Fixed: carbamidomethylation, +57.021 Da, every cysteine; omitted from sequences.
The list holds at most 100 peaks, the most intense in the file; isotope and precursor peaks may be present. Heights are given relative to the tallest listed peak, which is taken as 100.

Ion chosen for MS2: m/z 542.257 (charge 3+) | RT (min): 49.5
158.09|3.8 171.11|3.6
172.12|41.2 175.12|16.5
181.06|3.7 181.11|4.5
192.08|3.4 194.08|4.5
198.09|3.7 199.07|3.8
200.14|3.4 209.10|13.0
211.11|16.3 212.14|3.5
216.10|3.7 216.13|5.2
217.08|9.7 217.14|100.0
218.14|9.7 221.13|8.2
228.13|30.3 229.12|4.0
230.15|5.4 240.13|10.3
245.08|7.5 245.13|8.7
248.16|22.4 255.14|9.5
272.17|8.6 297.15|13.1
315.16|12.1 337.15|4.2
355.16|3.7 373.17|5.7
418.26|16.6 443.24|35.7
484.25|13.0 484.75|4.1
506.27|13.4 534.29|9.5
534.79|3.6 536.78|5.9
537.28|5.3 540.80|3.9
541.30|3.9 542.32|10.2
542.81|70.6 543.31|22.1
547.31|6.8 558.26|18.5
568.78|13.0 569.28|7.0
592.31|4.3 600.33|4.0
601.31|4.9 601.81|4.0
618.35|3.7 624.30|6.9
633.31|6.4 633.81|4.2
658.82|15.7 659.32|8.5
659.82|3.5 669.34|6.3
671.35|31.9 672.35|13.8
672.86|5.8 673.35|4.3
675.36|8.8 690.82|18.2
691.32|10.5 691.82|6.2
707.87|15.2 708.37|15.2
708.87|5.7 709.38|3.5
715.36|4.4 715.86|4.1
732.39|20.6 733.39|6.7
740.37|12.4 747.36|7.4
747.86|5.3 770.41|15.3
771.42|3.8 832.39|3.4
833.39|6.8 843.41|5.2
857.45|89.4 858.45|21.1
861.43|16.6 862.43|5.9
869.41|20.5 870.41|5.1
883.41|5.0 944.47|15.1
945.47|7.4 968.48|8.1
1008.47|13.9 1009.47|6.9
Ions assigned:
mz,ion
248.16,y2 +TK
418.26,y4 +GL
547.31,y5 +E
618.35,y6 +A
675.36,y7 +G
732.39,y8 +G
861.43,y9 +E
1008.47,y10 +M[Oxidation]
568.78,y11²⁺ +K
633.31,y12²⁺ +E
690.82,y13²⁺ +D
747.36,y14²⁺ +I
245.13,b2 +MI
230.15,y2-H2O
600.33,y6-H2O
715.36,y8-NH3
944.47,y10-CH4SO
536.78,y11-CH4SO²⁺
601.31,y12-CH4SO²⁺
624.30,y12-H2O²⁺
658.82,y13-CH4SO²⁺
217.14,a2
355.16,internal-DEK-H2O
373.17,internal-DEK
218.14,a2 iso1
569.28,y11²⁺ iso1
601.81,y12-CH4SO²⁺ iso1
633.81,y12²⁺ iso1
659.32,y13-CH4SO²⁺ iso1
659.82,y13-CH4SO²⁺ iso2
691.32,y13²⁺ iso1
691.82,y13²⁺ iso2
733.39,y8 iso1
747.86,y14²⁺ iso1
862.43,y9 iso1
945.47,y10-CH4SO iso1
1009.47,y10 iso1
Peptide matches:
1. MIDEKM[Oxidation]EGGAEGLTK [99%]
PTMs: oxidation on M6 | Formula: C66H113N17O26S2 | Theoretical neutral mass: 1623.7484 Da | Explained intensity: 35% | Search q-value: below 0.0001 | Protein match: Small ribosomal subunit protein uS2 (rpsB, Q5LRZ4) | Measured neutral mass: 1623.749 Da | Residues whose order the peaks leave open: G12-L13, T14-K15
Likely interfering peptide: VQSVLDGNPR (2+, m/z 542.79): y1 175.12, b2 228.13, y2 272.17, b3 315.16, y4 443.24, y5 558.26, y6 671.35, y7 770.41, y8 857.45

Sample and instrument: Species in the dataset: Alteromonas macleodii and Ruegeria pomeroyi DSS-3. The sample: strain: DSS-3; material: cells; medium: acetate. Protease for the digest: trypsin. Instrument of acquisition: Orbitrap Fusion.